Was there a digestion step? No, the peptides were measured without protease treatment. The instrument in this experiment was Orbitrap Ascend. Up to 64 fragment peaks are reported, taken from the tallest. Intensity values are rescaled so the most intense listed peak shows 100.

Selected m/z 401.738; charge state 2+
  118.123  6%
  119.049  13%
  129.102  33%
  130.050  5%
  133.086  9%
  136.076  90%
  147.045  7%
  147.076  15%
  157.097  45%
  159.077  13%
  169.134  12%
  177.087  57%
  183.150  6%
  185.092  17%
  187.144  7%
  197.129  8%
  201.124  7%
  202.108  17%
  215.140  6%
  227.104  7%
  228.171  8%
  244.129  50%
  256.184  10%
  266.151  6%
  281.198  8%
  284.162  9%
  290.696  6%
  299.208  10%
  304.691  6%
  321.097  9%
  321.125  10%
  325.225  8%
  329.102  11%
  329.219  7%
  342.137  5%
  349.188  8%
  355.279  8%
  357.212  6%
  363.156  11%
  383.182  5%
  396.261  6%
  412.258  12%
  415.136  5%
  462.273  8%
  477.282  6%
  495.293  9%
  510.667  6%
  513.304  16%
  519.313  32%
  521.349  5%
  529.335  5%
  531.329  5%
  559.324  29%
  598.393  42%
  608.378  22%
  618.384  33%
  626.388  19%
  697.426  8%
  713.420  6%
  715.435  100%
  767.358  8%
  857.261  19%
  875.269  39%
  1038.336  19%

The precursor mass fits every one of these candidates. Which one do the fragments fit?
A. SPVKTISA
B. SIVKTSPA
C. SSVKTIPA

Answer: A

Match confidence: 0.99
Fragment assignments: [(177.09, "y2"), (519.31, "y5"), (618.38, "y6"), (715.44, "y7"), (185.09, "b2"), (284.16, "b3"), (412.26, "b4"), (513.30, "b5"), (626.39, "b6"), (713.42, "b7"), (357.21, "b7^2"), (159.08, "y2-18"), (697.43, "y7-18"), (266.15, "b3-18"), (495.29, "b5-18"), (608.38, "b6-18"), (304.69, "b6-18^2"), (157.10, "a2"), (598.39, "a6"), (325.23, "int. PVK"), (329.22, "int. VKT")]